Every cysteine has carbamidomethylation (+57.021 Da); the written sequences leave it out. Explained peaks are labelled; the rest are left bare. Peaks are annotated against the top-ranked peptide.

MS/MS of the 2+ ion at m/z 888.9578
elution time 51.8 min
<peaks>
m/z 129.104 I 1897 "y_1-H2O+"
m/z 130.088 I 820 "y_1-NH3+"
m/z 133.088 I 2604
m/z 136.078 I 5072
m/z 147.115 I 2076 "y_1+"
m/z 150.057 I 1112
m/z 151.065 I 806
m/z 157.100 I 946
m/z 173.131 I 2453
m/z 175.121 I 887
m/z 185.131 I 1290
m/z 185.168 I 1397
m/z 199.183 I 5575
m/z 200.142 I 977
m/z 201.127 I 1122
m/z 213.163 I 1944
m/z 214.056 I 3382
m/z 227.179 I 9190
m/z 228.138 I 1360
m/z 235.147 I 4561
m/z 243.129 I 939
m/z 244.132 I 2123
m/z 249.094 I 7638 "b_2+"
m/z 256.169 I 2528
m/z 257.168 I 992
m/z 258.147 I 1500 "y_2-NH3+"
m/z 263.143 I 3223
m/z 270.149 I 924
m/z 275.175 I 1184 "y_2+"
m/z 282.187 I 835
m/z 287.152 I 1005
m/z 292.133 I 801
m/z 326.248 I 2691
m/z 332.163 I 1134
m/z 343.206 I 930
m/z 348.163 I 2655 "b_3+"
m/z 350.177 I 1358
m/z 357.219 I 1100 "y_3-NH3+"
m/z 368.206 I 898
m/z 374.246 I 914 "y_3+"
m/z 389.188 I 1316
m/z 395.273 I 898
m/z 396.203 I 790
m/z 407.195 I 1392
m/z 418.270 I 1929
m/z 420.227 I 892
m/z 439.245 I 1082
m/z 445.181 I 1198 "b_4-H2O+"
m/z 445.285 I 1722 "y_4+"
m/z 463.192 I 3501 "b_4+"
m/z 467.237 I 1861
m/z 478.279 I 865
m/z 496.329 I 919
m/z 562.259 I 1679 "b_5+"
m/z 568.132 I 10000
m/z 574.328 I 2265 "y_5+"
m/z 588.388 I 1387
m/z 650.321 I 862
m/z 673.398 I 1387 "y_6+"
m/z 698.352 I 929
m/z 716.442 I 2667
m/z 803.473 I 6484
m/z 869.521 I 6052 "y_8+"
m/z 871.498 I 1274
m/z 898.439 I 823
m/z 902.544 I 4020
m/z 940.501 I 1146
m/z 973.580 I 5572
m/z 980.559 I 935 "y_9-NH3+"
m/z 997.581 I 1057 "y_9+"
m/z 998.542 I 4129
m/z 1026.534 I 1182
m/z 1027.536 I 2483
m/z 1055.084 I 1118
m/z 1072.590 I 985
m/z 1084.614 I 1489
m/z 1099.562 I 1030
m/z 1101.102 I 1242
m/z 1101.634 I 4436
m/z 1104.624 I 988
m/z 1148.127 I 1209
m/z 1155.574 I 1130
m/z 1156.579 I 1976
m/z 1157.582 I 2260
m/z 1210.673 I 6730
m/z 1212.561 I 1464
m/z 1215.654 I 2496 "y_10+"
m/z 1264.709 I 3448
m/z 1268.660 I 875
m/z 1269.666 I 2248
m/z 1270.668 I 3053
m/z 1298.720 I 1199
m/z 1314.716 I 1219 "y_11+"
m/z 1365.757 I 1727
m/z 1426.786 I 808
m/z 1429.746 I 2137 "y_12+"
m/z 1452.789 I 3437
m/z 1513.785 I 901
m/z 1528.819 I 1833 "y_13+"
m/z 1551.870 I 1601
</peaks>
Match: TM(+15.99)VDVW(+31.99)QPVVEAVQK, 0.90
Modified residues: oxidation on M2 and dioxidation on W6
Chemical formula: C78H125N19O26S
Mass error: +13.9 ppm
Bond coverage: 12 of 14
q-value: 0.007
From protein: phosphoenolpyruvate--glycerone phosphotransferase (dhaL, A0A2R8A430)
Position in protein: 122-136

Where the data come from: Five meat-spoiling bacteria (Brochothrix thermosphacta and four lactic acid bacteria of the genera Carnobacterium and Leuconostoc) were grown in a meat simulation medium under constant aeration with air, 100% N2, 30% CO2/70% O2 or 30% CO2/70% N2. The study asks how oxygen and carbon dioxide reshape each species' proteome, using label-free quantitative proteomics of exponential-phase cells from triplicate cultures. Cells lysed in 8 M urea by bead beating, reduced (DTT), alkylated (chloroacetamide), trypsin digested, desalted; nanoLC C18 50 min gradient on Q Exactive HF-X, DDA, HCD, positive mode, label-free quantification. Sample conditions: material: bacterial cells; medium: meat simulation medium; time: exponential growth phase. Peptides were produced with trypsin as the protease. For these measurements the instrument was Q Exactive HF-X and fragmentation was done by HCD.